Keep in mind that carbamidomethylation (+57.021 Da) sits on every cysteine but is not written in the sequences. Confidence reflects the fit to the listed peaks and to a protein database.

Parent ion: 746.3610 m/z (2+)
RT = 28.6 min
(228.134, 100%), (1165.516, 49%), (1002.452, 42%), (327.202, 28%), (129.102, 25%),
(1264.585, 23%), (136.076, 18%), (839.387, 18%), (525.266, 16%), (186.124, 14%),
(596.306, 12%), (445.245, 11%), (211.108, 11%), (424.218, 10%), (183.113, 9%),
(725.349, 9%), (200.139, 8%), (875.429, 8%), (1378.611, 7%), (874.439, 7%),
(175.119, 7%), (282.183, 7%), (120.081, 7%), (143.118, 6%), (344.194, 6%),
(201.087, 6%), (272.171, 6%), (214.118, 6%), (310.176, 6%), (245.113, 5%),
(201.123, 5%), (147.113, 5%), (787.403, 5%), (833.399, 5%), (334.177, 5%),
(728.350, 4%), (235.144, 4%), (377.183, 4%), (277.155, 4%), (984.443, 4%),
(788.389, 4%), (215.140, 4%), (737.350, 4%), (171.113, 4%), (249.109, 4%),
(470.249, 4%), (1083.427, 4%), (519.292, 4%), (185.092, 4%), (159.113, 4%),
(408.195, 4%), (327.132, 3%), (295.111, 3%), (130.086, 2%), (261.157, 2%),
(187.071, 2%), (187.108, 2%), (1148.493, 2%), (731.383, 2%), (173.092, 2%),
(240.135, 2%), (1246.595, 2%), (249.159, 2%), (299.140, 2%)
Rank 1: INVYYNEATGGKY (confidence 99%)
Mods: none | Molecular formula: C68H98N16O22 | Share of listed intensity explained: 67% | Backbone bonds with an ion: 9 of 12 | Precursor neutral mass: 1490.707 Da | Specificity: one end was not made by the enzyme | Stretches of unproven order: I1-N2, K12-Y13
Ion assignments:
* 228.134 = b2
* 1165.516 = y10
* 1002.452 = y9
* 327.202 = b3
* 1264.585 = y11
* 136.076 = Imm-Y
* 839.387 = y8
* 525.266 = y5
* 186.124 = int. GK
* 596.306 = y6
* 211.108 = b2-NH3
* 424.218 = y4
* 725.349 = y7
* 200.139 = a2
* 344.194 = int. TGGK
* 201.087 = int. EA
* 214.118 = int. NV
* 310.176 = y2
* 377.183 = int. NVY
* 984.443 = y9-H2O
* 737.350 = prec-H2O(2+)
* 327.132 = int. YY
* 1148.493 = y10-NH3
* 173.092 = int. AT
* 299.140 = int. YY-CO

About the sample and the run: Enzymatic digestion was performed using trypsin. MS/MS fragmentation: HCD.